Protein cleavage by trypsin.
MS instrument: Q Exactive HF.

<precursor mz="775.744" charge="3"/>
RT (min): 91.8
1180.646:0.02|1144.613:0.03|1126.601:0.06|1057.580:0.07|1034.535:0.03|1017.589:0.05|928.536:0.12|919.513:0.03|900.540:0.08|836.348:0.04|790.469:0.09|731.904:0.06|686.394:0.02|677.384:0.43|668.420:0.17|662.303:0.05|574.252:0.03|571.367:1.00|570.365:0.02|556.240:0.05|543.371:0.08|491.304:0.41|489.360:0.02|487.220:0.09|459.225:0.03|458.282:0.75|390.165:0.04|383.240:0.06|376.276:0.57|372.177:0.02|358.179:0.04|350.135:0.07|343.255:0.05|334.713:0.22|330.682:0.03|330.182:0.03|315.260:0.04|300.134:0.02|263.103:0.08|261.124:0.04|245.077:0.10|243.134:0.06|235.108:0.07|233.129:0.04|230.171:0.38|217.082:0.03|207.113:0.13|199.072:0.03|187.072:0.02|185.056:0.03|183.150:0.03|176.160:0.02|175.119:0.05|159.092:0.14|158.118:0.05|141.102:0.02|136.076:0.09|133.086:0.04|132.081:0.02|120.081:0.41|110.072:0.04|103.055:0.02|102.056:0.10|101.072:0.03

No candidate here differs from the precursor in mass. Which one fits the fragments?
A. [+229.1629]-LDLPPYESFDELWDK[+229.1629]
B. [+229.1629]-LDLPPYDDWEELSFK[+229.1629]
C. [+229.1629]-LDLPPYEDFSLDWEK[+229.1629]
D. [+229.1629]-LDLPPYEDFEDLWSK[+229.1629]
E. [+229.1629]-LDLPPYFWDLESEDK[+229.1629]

Best fit: A
b and y ions matched in the spectrum: 13 for A, 6 for B, 8 for C, 7 for D and 7 for E.

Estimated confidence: 0.99
Peak assignments:
102.056	imm E
120.081	imm F
136.076	imm Y
159.092	imm W
199.072	internal ES-H2O
207.113	internal SF-CO
217.082	internal ES
230.171	intact tag
233.129	internal PY-CO
235.108	internal SF
243.134	internal EL
245.077	internal DE
261.124	internal PY
263.103	internal FD
315.260	a(1)+
330.682	y(3)-NH3++
343.255	b(1)+
350.135	internal SFD
358.179	internal PPY
376.276	y(1)+
390.165	internal PYE
458.282	b(2)+
487.220	internal PPYE
491.304	y(2)+
543.371	a(3)+
571.367	b(3)+
574.252	internal PPYES
668.420	b(4)+
677.384	y(3)+
790.469	y(4)+
900.540	a(6)+
919.513	y(5)+
928.536	b(6)+
1034.535	y(6)+
1057.580	b(7)+
1126.601	b(8)-H2O+
1144.613	b(8)+